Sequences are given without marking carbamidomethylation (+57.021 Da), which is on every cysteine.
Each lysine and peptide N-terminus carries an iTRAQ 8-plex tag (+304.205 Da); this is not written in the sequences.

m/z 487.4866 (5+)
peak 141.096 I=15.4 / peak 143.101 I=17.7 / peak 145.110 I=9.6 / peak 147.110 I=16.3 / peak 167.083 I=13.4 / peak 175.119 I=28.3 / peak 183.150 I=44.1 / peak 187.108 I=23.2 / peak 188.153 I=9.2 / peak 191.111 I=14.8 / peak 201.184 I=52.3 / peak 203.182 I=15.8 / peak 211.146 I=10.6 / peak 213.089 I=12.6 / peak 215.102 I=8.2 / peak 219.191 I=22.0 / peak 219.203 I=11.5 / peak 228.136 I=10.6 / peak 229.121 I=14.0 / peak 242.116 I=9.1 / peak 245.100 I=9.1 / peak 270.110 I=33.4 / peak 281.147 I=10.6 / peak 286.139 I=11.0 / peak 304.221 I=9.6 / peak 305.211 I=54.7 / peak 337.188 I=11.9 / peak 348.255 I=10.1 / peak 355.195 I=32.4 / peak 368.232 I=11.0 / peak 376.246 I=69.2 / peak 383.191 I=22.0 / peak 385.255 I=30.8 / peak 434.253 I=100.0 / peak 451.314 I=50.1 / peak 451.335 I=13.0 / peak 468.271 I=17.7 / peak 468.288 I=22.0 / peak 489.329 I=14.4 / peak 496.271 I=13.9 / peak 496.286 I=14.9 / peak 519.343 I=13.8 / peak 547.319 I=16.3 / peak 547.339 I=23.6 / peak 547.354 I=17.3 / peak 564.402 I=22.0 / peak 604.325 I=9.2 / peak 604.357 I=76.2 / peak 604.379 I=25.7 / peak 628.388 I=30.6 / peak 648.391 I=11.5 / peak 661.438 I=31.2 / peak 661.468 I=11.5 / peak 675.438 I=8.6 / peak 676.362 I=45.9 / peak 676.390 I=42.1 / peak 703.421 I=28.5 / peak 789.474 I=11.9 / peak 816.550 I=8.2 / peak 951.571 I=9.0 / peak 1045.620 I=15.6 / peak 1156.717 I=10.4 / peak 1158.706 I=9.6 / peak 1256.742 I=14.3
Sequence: ALDVLNFTPLNNKPIR (low); or AIDVLNFTPLNNKPIR (low)
Observed mass: 2432.397 Da
Fragment assignments for the leading candidate:
175.119: y1
305.211: whole tag
348.255: a1
368.232: y3-NH3
376.246: b1
385.255: y3
489.329: b2
604.357: b3
628.388: y8^2
703.421: b4
1045.620: y6
1158.706: y7

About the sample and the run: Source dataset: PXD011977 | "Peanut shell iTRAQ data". The specimen is from Arachis hypogaea. Sample conditions: run type: fraction series; material: shell; extract: high-pH reversed-phase peptide fraction; itraq channels: mixed treatment conditions. Digestion enzyme: trypsin. The mass spectrometer used for acquisition was TripleTOF 5600.